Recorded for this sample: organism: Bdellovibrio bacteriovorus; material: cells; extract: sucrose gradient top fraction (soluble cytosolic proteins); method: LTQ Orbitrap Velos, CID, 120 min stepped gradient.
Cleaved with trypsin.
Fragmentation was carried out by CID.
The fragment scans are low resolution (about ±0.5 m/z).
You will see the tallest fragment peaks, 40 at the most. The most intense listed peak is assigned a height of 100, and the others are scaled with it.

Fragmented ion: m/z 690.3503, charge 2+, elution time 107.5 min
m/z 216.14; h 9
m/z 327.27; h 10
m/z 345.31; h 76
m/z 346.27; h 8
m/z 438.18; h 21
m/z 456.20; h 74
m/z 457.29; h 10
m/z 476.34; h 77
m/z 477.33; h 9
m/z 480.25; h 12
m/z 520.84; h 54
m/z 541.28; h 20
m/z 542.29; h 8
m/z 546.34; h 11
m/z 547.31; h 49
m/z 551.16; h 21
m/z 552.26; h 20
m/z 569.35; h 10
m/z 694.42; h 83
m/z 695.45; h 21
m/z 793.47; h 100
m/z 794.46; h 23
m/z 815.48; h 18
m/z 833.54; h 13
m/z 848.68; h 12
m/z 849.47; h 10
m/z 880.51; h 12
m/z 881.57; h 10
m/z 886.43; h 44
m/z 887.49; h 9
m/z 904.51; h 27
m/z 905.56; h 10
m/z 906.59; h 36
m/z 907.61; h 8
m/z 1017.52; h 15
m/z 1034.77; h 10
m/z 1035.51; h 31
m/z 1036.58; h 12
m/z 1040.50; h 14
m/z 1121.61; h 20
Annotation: y3 +PTK 345.31; y4 +M 476.34; y5 +A 547.31; y6 +F 694.42; y7 +V 793.47; y8 +L 906.59; y9 +Q 1034.77; y10 +S 1121.61; b7 833.54; b8 +A 904.51; b9 +M 1035.51; y3-H2O 327.27; b4-H2O 456.20; b5-H2O 569.35; b7-H2O 815.48; b8-H2O 886.43; b9-H2O 1017.52; y4 iso1 477.33; y6 iso1 695.45; y7 iso1 794.46; b8 iso1 905.56; y8 iso1 907.61; b9 iso1 1036.58
Likeliest peptide: EESQLVFAMPTK [confident]
Error: +4.2 ppm | Share of listed intensity explained: 75% | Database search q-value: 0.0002 | Protein match: Putative disulphide-isomerase (Bd1341, Q6MNB8) | Organism: Bdellovibrio bacteriovorus | Observed mass: 1378.686 Da | Order not shown by the fragments: P10-K12